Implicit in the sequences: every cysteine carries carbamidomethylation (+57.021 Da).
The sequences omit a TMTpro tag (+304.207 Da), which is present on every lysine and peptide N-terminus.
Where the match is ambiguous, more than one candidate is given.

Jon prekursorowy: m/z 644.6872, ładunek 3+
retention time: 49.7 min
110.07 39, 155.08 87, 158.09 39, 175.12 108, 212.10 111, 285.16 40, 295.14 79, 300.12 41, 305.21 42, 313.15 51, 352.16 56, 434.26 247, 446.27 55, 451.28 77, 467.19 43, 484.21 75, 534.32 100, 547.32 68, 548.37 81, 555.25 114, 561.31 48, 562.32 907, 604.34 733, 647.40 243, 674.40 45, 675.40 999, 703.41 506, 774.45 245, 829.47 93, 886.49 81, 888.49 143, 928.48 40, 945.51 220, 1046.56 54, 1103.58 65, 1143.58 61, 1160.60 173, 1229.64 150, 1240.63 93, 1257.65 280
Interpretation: EQLPGGTGNAVGTASIR, 99%
Modifications: only the fixed ones | Elemental formula: C75[13C]7H139N23[15N]2O28 | Precursor error: +0.0 ppm | Intensity explained: 91% | Cleavages seen: 14 of 16 | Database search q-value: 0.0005 | Protein's organism: Rattus norvegicus | Measured neutral mass: 1931.040 Da | Order not fixed by the main ion series: A14-I16
Annotation:
675.40	b3
562.32	b2
604.34	y6
703.41	y7
1257.65	y14
434.26	b1
774.45	y8
647.40	a3
945.51	y10
1160.60	y13
1229.64	b10
888.49	y9
212.10	internal-PGG
175.12	y1
534.32	a2
829.47	b5
1240.63	y14-NH3
155.08	internal-PG
886.49	b6
484.21	internal-PGGTGN
547.32	y5
1103.58	y12
1143.58	y13-NH3
446.27	y4
1046.56	y11
313.15	internal-PGGT
305.21	whole tag
285.16	internal-NAV
928.48	y10-NH3
158.09	y1-NH3

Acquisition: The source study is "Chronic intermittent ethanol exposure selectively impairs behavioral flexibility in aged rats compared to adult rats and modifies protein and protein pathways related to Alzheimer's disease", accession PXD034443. Species sampled: Rattus norvegicus. Experimental condition: material: hippocampus; time: aged (70 weeks old at start); tmt mix: ethanol gavage and water gavage rats; fraction: 19. The proteins underwent trypsin digestion. Acquired on Q Exactive HF.